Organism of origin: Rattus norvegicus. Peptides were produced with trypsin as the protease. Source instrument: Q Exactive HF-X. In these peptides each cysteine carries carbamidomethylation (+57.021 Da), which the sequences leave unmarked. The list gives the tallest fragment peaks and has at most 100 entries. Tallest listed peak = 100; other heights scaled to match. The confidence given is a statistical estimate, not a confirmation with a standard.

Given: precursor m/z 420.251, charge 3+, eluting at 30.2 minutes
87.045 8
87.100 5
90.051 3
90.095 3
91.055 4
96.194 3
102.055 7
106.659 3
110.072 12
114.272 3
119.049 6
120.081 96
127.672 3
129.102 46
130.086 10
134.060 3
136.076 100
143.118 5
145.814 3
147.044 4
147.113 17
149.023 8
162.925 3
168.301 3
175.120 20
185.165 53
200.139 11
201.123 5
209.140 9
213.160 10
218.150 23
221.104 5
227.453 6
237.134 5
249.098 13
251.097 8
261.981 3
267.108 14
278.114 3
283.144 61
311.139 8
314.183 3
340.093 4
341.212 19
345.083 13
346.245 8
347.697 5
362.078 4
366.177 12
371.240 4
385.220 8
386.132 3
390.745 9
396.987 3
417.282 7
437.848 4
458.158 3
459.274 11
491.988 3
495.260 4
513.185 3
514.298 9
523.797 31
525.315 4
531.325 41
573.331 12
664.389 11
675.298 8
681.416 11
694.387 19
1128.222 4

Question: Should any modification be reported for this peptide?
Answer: No, nothing to report.

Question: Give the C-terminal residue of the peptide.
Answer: Residue: arginine (R).

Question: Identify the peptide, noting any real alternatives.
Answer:
1. LVEHVPGRPVR - 0.99

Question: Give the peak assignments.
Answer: 175.120 [y1+ +R] | 371.240 [y3+ +PV] | 681.416 [y6+ +PGR] | 341.212 [y6++] | 390.745 [y7++ +V] | 459.274 [y8++ +H] | 523.797 [y9++ +E] | 573.331 [y10++ +V] | 213.160 [b2+ +LV] | 664.389 [y6-NH3+] | 185.165 [a2+] | 366.177 [VEH internal] | 102.055 [E immonium] | 110.072 [H immonium]